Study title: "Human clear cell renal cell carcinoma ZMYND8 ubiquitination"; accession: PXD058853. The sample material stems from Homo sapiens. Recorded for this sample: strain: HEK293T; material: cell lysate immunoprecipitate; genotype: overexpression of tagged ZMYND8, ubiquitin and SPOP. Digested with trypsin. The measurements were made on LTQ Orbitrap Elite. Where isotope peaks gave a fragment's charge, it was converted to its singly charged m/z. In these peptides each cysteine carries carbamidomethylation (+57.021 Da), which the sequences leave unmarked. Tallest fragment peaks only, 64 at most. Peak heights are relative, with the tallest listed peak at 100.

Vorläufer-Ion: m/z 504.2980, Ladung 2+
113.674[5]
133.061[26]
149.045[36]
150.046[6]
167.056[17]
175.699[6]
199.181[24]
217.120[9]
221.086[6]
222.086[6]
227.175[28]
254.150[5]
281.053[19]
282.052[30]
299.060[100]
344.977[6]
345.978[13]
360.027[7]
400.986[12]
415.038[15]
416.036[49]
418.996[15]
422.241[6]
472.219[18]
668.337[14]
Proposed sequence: LILPVGPAGGN
Confidence: 80%
Also possible: none found
Measured neutral mass: 1006.581 Da
Assignments:
- 133.061: y1
- 472.219: y6
- 668.337: y8
- 227.175: b2
- 199.181: a2
- 254.150: internal-PVG
- 422.241: internal-PVGPA